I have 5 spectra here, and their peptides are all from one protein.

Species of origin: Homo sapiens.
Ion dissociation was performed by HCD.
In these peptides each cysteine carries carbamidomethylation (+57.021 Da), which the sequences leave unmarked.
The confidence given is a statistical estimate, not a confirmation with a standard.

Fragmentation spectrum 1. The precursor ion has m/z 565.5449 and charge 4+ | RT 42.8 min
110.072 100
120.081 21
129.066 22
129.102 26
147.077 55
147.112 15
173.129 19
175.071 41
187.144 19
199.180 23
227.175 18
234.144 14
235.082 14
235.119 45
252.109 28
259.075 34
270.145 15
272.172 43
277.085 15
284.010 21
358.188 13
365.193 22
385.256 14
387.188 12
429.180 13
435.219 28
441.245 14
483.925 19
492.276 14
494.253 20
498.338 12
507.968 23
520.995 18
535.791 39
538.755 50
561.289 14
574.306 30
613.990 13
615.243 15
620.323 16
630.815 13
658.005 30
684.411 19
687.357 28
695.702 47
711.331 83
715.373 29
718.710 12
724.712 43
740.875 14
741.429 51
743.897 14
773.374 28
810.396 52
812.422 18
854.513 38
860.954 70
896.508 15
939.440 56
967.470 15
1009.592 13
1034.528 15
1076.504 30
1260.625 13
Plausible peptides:
* SSLNHPHIIAIHEVFENSSK: 99%
Interpreted peaks: {"y1 +K": 147.11, "y2 +S": 234.14, "y4 +NS": 435.22, "y6 +FE": 711.33, "y7 +V": 810.40, "y8 +E": 939.44, "y9 +H": 1076.50, "y9++": 538.76, "y11 +AI": 1260.63, "y11++": 630.82, "y12++ +I": 687.36, "y13++ +I": 743.90, "y14++ +H": 812.42, "y15++ +P": 860.95, "y15+++": 574.31, "y17+++ +NH": 658.01, "y18+++ +L": 695.70, "y19+++ +S": 724.71, "b2 +SS": 175.07, "b7": 773.37, "b7++": 387.19, "b10++ +IIA": 535.79, "b13+++ +IHE": 483.93, "y1-H2O": 129.10, "y18-NH3++": 1034.53, "b3-H2O": 270.15, "a2": 147.08, "prec-NH3++++": 561.29, "int II-CO": 199.18, "int II": 227.18, "int HP": 235.12, "int NH": 252.11, "int LNH": 365.19, "Imm-H": 110.07, "Imm-F": 120.08}

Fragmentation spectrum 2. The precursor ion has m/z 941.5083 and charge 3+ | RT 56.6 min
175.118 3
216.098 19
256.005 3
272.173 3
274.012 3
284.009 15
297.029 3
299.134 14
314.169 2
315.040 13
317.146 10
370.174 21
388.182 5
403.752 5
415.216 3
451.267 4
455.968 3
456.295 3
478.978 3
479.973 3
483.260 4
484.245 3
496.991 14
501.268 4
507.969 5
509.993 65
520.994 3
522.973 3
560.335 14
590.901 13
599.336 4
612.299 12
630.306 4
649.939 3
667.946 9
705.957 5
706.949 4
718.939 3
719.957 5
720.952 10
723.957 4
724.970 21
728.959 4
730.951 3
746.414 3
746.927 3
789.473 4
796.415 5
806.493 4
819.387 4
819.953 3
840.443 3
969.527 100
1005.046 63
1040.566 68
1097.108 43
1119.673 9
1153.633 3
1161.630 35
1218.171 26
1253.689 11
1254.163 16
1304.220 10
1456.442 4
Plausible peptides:
* SQTALELAAPTTFGSLDELAPPRPLAR: 99%
Interpreted peaks: {"y1 +R": 175.12, "y4 +PLA": 456.30, "y7 +PPR": 806.49, "y7++": 403.75, "y10 +ELA": 1119.67, "y10++": 560.34, "y14++": 746.41, "y15++ +F": 819.95, "y18++ +PTT": 969.53, "y19++ +A": 1005.05, "y20++ +A": 1040.57, "y21++ +L": 1097.11, "y22++ +E": 1161.63, "y23++ +L": 1218.17, "y24++ +A": 1253.69, "y25++ +T": 1304.22, "b2 +SQ": 216.10, "b3 +T": 317.15, "b4 +A": 388.18, "b5 +L": 501.27, "b6 +E": 630.31, "y7-NH3": 789.47, "b3-H2O": 299.13, "b4-H2O": 370.17, "b5-H2O": 483.26, "b5-NH3": 484.25, "b6-H2O": 612.30, "b8-H2O": 796.42, "int ALE": 314.17, "int TALE": 415.22}

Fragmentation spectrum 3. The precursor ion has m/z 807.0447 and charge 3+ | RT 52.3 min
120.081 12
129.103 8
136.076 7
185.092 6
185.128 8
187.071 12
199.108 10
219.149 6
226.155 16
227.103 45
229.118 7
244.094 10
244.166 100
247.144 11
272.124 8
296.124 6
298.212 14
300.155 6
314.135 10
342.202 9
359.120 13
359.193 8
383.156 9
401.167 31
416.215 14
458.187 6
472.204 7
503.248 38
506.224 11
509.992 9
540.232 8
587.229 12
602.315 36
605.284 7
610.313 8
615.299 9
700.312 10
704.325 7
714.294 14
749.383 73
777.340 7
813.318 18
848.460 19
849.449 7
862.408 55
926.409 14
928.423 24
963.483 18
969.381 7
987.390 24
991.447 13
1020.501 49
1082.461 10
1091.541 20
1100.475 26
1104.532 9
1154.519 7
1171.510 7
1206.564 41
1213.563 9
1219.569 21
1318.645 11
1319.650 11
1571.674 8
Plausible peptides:
* SSPEPSESGELLDAGDVFVSGDPK: 99%
Interpreted peaks: {"y2 +PK": 244.17, "y3 +D": 359.19, "y4 +G": 416.22, "y5 +S": 503.25, "y6 +V": 602.32, "y7 +F": 749.38, "y8 +V": 848.46, "y9 +D": 963.48, "y10 +G": 1020.50, "y11 +A": 1091.54, "y12 +D": 1206.56, "y13 +L": 1319.65, "b3 +SSP": 272.12, "b4 +E": 401.17, "b7 +PSE": 714.29, "b10 +SGE": 987.39, "b11 +L": 1100.48, "b12 +L": 1213.56, "b16": 1571.67, "y1-H2O": 129.10, "y2-H2O": 226.16, "b4-H2O": 383.16, "b10-H2O": 969.38, "b11-H2O": 1082.46, "int SP": 185.09, "int GE": 187.07, "int PE-CO": 199.11, "int VF-CO": 219.15, "int PE": 227.10, "int LD": 229.12, "int DAG": 244.09, "int VF": 247.14, "int SPE-H2O": 296.12, "int GEL": 300.16, "int SPE": 314.14, "int LLD": 342.20, "int DAGD": 359.12, "int PSESG": 458.19, "int PEPSE": 540.23, "int PSESGE": 587.23, "Imm-F": 120.08}

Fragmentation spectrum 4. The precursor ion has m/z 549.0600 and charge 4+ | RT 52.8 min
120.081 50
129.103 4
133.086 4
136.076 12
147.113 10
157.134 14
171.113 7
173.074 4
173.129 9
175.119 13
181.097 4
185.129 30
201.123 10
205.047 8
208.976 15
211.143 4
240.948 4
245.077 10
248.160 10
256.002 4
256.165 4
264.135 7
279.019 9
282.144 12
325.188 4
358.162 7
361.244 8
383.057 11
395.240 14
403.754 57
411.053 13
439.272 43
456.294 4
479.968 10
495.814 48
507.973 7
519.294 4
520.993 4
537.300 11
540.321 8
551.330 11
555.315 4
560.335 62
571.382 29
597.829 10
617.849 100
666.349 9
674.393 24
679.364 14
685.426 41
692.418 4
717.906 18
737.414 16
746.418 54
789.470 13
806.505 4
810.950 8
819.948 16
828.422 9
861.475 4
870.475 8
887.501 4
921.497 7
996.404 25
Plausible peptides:
* LAAPTTFGSLDELAPPRPLAR: 90%
Interpreted peaks: {"y1 +R": 175.12, "y4 +PLA": 456.29, "y7 +PPR": 806.51, "y7++": 403.75, "y8++ +A": 439.27, "y9++ +L": 495.81, "y10++ +E": 560.34, "y11++ +D": 617.85, "y12++ +L": 674.39, "y13++ +S": 717.91, "y14++ +G": 746.42, "y15++ +F": 819.95, "y16++ +T": 870.48, "b2 +LA": 185.13, "b3 +A": 256.17, "b6 +PTT": 555.32, "y6-NH3": 692.42, "y7-NH3": 789.47, "y7-NH3++": 395.24, "y10-H2O++": 551.33, "y14-H2O++": 737.41, "y15-H2O++": 810.95, "y16-H2O++": 861.48, "b6-H2O": 537.30, "b9-H2O": 828.42, "a2": 157.13, "int SL-CO": 173.13, "int SL": 201.12, "int PL": 211.14, "int DE": 245.08, "int LDE": 358.16, "Imm-F": 120.08}

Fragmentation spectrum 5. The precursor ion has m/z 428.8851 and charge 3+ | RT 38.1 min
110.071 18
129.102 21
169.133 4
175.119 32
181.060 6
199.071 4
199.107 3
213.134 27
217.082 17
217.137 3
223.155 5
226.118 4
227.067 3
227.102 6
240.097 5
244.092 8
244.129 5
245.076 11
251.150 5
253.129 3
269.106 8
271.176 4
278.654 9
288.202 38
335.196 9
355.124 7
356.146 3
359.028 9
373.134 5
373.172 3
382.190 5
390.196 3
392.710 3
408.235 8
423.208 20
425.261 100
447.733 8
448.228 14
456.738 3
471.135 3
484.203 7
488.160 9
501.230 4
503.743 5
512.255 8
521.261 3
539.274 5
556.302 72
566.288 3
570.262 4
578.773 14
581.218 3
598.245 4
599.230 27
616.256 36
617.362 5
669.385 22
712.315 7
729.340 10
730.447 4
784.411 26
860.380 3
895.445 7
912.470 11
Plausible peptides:
* KDEQDLMHIR: 99%
Interpreted peaks: {"y1 +R": 175.12, "y2 +I": 288.20, "y3 +H": 425.26, "y3++": 213.13, "y4 +M": 556.30, "y4++": 278.65, "y5 +L": 669.39, "y5++": 335.20, "y6 +D": 784.41, "y6++": 392.71, "y7 +Q": 912.47, "y7++": 456.74, "y8++ +E": 521.26, "y9++ +D": 578.77, "b2 +KD": 244.13, "b3 +E": 373.17, "b4 +Q": 501.23, "b5 +D": 616.26, "b6 +L": 729.34, "b7 +M": 860.38, "y2-NH3": 271.18, "y3-NH3": 408.24, "y4-NH3": 539.27, "y7-NH3": 895.45, "y7-H2O++": 447.73, "y7-NH3++": 448.23, "y8-H2O++": 512.26, "y9-NH3++": 570.26, "b2-H2O": 226.12, "b2-NH3": 227.10, "b3-NH3": 356.15, "b4-NH3": 484.20, "b5-H2O": 598.25, "b5-NH3": 599.23, "b6-NH3": 712.32, "prec-NH3+++": 423.21, "int DE-CO": 217.08, "int HI-CO": 223.16, "int DE-H2O": 227.07, "int QD": 244.09, "int DE": 245.08, "int HI": 251.15, "int MH": 269.11, "int DEQ-H2O": 355.12, "int DEQ": 373.13, "int LMH": 382.19, "int DEQD": 488.16, "Imm-H": 110.07}

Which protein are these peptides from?
NUAK family SNF1-like kinase 2 (NUAK2, Q9H093).

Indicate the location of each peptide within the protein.
KDEQDLMHIR (89-98), SSLNHPHIIAIHEVFENSSK (105-124), SSPEPSESGELLDAGDVFVSGDPK (461-484), SQTALELAAPTTFGSLDELAPPRPLAR (509-535), LAAPTTFGSLDELAPPRPLAR (515-535).

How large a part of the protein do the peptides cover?
Sequence coverage is 13% (81 of 628 residues).